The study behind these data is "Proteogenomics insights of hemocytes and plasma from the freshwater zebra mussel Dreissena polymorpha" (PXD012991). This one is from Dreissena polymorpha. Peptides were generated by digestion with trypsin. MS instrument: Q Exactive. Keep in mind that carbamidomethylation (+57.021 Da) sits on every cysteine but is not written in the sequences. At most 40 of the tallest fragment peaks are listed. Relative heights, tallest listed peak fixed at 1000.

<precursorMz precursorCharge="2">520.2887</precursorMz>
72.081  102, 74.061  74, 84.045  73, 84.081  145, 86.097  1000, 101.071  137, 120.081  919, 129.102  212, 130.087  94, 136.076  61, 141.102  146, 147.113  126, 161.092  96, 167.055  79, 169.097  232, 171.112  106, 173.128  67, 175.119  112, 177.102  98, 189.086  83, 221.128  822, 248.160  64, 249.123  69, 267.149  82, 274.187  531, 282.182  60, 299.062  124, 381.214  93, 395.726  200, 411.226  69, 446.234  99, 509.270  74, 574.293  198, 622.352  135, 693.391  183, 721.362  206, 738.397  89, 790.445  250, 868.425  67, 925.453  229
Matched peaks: {"y1 +K": 147.113, "y2 +T": 248.160, "y3 +Y": 411.226, "y6 +LDV": 738.397, "b2 +TS": 189.086, "y1-H2O": 129.102, "y1-NH3": 130.087, "a1": 74.061, "a2": 161.092, "imm. V": 72.081, "imm. K-NH3": 84.081, "imm. L/I": 86.097, "imm. Y": 136.076}
Peptide: TSILDVYTK [90%]; or TFPAIQSFK as its M+1 isotope [5%]
Mods: none
Precursor error: +3.0 ppm
Share of listed intensity explained: 29%
Cleavages seen: 5 of 8
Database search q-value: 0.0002
Protein: Uncharacterized protein (DPMN_050942, A0A9D4HLR2)
Residues: 476-484
Precursor neutral mass: 1038.563 Da
Residues whose order the peaks leave open: T1-S2, L4-V6
Probable second peptide in the scan: IGFFQGDVR, charge 2, m/z 519.77; its peaks: b2 171.112, y1 175.119, y2 274.187, y4 446.234, y5 574.293, y6 721.362, y7 868.425, y8 925.453